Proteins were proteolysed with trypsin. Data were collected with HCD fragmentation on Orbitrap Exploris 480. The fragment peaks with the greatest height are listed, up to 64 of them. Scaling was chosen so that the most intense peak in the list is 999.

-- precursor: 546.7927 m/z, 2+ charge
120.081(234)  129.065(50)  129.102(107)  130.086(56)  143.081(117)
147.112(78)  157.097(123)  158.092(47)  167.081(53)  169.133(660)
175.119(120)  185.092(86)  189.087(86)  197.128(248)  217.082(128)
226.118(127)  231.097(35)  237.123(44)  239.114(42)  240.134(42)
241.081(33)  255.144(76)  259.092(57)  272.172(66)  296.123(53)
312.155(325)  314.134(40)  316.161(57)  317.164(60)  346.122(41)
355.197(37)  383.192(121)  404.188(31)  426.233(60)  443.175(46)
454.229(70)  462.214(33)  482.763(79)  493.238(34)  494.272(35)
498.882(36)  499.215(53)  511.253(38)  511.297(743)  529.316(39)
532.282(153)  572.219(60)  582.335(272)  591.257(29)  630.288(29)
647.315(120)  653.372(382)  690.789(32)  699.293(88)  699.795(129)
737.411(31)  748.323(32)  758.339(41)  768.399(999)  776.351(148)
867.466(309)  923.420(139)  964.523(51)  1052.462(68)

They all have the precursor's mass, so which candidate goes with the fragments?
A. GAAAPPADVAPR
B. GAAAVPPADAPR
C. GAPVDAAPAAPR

Option C: GAPVDAAPAAPR. Count the b and y ions that match: 5 for A, 5 for B and 12 for C.

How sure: 0.99
Assignments: 768.40 = y8 | 511.30 = y5 | 169.13 = PV-CO internal | 653.37 = y7 | 312.16 = PVD internal | 867.47 = y9 | 582.34 = y6 | 197.13 = PV internal | 226.12 = b3 | 383.19 = APVD internal | 175.12 = y1 | 143.08 = AA internal | 482.76 = y10^2 | 255.14 = y2-NH3 | 454.23 = PVDAA internal | 272.17 = y2 | 964.52 = y10 | 129.07 = b2 | 158.09 = y1-NH3 | 240.13 = AAP internal | 511.25 = b6 | 494.27 = y5-NH3 | 493.24 = b6-H2O